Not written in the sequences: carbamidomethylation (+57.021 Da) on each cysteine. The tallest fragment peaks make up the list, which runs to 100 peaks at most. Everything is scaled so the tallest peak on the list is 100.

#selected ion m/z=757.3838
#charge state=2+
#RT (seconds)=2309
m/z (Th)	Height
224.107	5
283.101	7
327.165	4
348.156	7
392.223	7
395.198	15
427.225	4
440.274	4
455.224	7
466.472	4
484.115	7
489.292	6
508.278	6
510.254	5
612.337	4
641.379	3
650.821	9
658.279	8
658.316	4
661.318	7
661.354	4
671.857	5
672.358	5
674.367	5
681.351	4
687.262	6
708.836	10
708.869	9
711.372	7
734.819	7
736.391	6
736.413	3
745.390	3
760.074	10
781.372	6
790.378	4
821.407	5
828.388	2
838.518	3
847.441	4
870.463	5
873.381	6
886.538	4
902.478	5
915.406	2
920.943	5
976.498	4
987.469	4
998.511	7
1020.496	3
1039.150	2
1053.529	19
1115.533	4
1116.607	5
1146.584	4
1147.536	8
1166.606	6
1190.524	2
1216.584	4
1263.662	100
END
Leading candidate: SYPISETLEVYGR
ID confidence: 0.98
Calculated monoisotopic mass: 1512.7460 Da | Intensity explained: 36% | Neutral mass: 1512.753 Da
Explained peaks: {"b3": 348.156, "y3": 395.198, "y6": 736.391, "b9": 1020.496, "y9": 1053.529, "y10": 1166.606, "y11": 1263.662}

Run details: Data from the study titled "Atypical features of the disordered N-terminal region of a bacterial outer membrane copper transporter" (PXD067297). The sample is from Caulobacter vibrioides NA1000. Sample details: strain: NA1000; medium: PYE. Digestion of the proteins employed trypsin. The instrument in this experiment was timsTOF Pro.